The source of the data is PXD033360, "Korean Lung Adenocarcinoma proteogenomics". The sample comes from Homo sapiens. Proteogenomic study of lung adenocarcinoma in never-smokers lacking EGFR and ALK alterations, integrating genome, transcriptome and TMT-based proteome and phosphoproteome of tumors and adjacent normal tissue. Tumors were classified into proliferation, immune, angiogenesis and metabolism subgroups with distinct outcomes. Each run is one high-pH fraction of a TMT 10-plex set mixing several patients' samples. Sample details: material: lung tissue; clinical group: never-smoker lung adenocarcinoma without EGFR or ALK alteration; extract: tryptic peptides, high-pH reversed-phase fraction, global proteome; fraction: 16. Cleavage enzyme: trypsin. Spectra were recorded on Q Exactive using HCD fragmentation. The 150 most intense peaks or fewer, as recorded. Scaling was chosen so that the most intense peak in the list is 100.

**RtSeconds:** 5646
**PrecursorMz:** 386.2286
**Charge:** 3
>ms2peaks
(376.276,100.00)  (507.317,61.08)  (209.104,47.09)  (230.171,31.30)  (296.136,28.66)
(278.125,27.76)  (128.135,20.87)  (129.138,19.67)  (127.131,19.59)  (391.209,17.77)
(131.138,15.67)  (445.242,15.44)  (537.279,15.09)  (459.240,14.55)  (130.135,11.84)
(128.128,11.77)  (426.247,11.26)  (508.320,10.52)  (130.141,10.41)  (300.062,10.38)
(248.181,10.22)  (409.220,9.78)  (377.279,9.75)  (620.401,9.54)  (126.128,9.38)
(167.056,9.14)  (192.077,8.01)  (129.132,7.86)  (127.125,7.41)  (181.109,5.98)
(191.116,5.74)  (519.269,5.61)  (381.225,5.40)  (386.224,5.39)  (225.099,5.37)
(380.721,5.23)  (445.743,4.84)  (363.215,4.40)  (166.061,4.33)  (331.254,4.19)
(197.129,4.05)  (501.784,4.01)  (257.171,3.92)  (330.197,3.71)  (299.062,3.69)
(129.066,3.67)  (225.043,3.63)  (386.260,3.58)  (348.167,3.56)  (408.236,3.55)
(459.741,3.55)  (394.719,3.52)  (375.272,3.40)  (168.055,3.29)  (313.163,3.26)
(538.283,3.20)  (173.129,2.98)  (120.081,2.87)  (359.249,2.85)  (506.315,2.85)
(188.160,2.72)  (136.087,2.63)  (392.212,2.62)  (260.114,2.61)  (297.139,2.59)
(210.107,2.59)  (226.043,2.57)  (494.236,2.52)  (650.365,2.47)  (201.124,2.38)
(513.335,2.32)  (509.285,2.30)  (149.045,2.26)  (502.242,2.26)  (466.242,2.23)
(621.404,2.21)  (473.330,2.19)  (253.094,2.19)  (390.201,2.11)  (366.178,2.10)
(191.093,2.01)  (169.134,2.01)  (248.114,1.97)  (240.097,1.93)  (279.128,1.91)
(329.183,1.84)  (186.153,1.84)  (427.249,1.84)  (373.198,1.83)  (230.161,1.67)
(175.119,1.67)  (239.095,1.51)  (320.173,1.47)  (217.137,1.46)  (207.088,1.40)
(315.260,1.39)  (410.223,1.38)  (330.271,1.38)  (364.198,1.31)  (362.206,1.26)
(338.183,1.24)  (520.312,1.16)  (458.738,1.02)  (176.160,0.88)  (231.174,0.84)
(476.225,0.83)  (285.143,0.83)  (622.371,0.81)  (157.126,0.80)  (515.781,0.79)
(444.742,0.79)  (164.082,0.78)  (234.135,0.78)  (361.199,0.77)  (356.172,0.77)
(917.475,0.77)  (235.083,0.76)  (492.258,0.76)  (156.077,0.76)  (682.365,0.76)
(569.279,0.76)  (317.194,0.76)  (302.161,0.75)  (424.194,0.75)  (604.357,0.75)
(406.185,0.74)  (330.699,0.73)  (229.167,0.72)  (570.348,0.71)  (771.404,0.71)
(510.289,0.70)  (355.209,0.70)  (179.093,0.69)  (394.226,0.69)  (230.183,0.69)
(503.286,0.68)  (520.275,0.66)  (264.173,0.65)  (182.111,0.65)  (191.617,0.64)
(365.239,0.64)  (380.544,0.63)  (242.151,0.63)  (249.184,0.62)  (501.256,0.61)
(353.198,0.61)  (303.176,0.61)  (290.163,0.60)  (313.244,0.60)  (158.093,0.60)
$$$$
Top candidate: AHSIQIMK[+229.1629] - 0.99
Mods: a TMT 6/10/11-plex tag on K8 | Precursor mass error: +0.2 ppm | Matched intensity: 69% | Bonds covered: 6 of 7 | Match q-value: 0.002 | Protein: Large ribosomal subunit protein eL20 (RPL18A, Q02543) | Position in protein: 121-128 | Neutral mass: 1155.664 Da | Order not fixed by the main ion series: A1-H2
Peak assignments:
- y(1)+, 376.28
- y(2)+, 507.32
- y(3)+, 620.40
- b(2)+, 209.10
- b(3)+, 296.14
- b(4)+, 409.22
- b(5)+, 537.28
- b(6)+, 650.37
- b(7)++, 391.21
- y(1)-NH3+, 359.25
- b(2)-H2O+, 191.09
- b(3)-H2O+, 278.13
- b(5)-H2O+, 519.27
- a(2)+, 181.11
- a(4)+, 381.23
- a(5)+, 509.29
- a(6)+, 622.37
- internal-SI-CO, 173.13
- internal-SI, 201.12
- internal-HS-H2O, 207.09
- internal-HS, 225.10
- internal-IQ, 242.15
- internal-HSI-H2O, 320.17
- internal-SIQ, 329.18
- internal-HSI, 338.18
- internal-HSIQ, 466.24
- cleaved tag, 230.17
- tag reporter, 126.13
- tag reporter, 127.13
- tag reporter, 127.13
- tag reporter, 128.13
- tag reporter, 128.14
- tag reporter, 129.13
- tag reporter, 129.14
- tag reporter, 130.14
- tag reporter, 130.14
- tag reporter, 131.14
- a(2)+ 13C, 182.11
- b(2)+ 13C, 210.11
- cleaved tag 13C, 231.17
- b(3)-H2O+ 13C, 279.13
- b(3)+ 13C, 297.14
- y(1)+ 13C, 377.28
- b(4)+ 13C, 410.22
- y(2)+ 13C, 508.32
- a(5)+ 13C, 510.29
- b(5)-H2O+ 13C, 520.28
- b(5)+ 13C, 538.28
- y(3)+ 13C, 621.40